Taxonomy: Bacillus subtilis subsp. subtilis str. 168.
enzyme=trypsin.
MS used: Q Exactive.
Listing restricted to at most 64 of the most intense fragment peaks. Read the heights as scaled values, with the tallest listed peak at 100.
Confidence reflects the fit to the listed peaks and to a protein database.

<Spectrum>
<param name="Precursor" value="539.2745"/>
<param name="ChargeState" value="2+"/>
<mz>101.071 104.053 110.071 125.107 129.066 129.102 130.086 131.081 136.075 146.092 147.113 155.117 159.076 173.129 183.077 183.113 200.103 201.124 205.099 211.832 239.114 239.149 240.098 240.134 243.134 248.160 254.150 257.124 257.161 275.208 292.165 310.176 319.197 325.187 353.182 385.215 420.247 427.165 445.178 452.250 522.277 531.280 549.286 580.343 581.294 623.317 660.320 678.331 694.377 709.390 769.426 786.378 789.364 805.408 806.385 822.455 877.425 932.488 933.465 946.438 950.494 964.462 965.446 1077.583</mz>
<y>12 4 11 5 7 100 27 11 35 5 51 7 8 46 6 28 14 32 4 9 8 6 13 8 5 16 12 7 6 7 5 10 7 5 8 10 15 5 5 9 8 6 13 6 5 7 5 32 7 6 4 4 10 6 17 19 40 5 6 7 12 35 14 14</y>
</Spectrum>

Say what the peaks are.
101.07: Q immonium; 129.10: y1-18; 130.09: y1-17; 131.08: int(SA-28); 147.11: y1; 159.08: int(SA); 173.13: a2; 183.11: b2-18; 200.10: int(AQ); 201.12: b2; 248.16: y2; 254.15: b3-18; 319.20: y3; 420.25: y4; 531.28: y5-18; 549.29: y5; 660.32: y6-18; 678.33: y6; 789.36: y7-17; 806.39: y7; 877.43: y8; 946.44: y9-18; 964.46: y9

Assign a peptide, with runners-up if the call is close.
LSAQEETATK
ID confidence: 0.99
Close rivals: n/a